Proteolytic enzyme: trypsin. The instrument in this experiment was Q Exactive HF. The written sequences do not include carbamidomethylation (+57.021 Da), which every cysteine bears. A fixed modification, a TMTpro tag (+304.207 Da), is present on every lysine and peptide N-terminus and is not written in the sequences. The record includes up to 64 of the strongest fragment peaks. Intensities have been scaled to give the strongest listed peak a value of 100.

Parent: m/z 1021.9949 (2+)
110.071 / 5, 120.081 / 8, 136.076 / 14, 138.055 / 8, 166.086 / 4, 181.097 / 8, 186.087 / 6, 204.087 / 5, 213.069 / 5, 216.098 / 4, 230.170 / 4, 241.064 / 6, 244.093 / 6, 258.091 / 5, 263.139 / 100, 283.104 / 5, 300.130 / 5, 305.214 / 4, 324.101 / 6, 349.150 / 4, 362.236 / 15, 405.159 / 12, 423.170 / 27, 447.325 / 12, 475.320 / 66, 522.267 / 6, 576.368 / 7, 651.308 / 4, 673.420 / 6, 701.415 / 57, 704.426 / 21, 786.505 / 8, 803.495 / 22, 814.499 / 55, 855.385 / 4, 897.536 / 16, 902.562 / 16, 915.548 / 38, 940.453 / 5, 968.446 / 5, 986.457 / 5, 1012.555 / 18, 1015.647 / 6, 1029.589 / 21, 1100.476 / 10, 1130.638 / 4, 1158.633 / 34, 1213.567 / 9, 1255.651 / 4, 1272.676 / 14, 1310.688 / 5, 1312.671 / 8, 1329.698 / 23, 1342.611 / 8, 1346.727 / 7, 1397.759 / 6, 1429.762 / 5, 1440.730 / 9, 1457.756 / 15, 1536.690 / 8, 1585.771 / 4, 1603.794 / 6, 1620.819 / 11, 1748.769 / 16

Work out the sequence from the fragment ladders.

For precursor m/z 1021.9949 and charge 2+: neutral mass 2041.975 Da.

Reading the y ions from the C-terminus, with water plus a proton (19.018) as the start:
y1 166.086: +147.068 = F
y2 263.139: +97.053 = P
y3 423.170: +160.031 = C(+57.02)
Last y ion to whole peptide (MH+): 1619.81 = a gap of unknown composition

b-ion series, N-terminus onward, starting at 1.007 (a proton):
b1 362.236: +361.229 = G with the terminal +304.21
b2 475.320: +113.084 = L/I
b4 701.415: +226.095 = possibly E + P
b5 814.499: +113.084 = L/I
b6 915.548: +101.049 = T
b7 1029.589: +114.041 = N
b8 1158.633: +129.044 = E
b9 1272.676: +114.043 = N
b10 1329.698: +57.022 = G
b11 1457.756: +128.058 = Q
b12 1620.819: +163.063 = Y
Last b -> MH+ - H2O (whole peptide): 404.15 = a gap of unknown composition

Partial sequence: GL<gap 226.095>LTNENGQYCPF. Leu and Ile weigh the same, so both are written L.

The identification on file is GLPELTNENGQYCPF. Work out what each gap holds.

- PE: calculated 226.095, observed 226.095
Total: 2041.974 Da calculated, 2041.975 Da from the precursor.

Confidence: 0.99
Marked peaks: 120.081 is Imm-F; 136.076 is Imm-Y; 166.086 is y1; 186.087 is int GQ; 216.098 is int TN; 244.093 is int NE; 258.091 is int CP; 263.139 is y2; 300.130 is int NGQ; 305.214 is cleaved tag; 324.101 is int YC; 349.150 is int GQY; 362.236 is b1; 405.159 is y3-H2O; 423.170 is y3; 447.325 is a2; 475.320 is b2; 673.420 is a4; 701.415 is b4; 786.505 is a5; 814.499 is b5; 897.536 is b6-H2O; 915.548 is b6; 1012.555 is b7-NH3; 1029.589 is b7; 1130.638 is a8; 1158.633 is b8; 1255.651 is b9-NH3; 1272.676 is b9; 1312.671 is b10-NH3; 1329.698 is b10; 1429.762 is a11; 1440.730 is b11-NH3; 1457.756 is b11; 1603.794 is b12-NH3; 1620.819 is b12